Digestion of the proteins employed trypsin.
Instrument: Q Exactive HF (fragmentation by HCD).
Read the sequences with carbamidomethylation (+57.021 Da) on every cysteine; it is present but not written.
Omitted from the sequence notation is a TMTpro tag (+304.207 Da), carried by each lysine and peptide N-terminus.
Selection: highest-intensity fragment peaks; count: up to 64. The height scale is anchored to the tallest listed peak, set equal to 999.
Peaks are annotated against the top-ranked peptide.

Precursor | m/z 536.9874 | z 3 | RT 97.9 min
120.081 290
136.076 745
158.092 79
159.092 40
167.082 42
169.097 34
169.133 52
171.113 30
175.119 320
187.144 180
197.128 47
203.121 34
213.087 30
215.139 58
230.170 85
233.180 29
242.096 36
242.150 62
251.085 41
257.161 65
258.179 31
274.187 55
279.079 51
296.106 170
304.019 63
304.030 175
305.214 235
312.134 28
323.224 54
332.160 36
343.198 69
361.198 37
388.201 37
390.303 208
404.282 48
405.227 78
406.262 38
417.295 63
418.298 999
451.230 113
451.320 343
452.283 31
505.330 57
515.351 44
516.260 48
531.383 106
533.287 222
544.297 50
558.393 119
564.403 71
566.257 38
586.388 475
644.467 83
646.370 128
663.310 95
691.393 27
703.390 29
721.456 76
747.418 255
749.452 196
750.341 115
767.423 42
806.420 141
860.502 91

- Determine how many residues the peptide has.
  Peptide length = 11 residues.

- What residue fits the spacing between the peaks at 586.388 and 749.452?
  The interval measures 163.064 and matches tyrosine (Y), residue mass 163.063.

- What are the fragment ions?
  175.119	y1 +R
274.187	y2 +V
405.227	y3 +M
533.287	y4 +Q
646.370	y5 +I
747.418	y6 +T
860.502	y7 +L
418.298	b1 +L
515.351	b2 +P
586.388	b3 +A
749.452	b4 +Y
158.092	y1-NH3
257.161	y2-NH3
388.201	y3-NH3
516.260	y4-NH3
390.303	a1
558.393	a3
721.456	a4
169.097	internal PA
187.144	internal LT-CO
197.128	internal LT-H2O
215.139	internal LT
242.150	internal IQ
332.160	internal PAY
343.198	internal TIQ
136.076	imm(Y)
305.214	whole tag

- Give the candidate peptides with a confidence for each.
  LPAYLTIQMVR 99%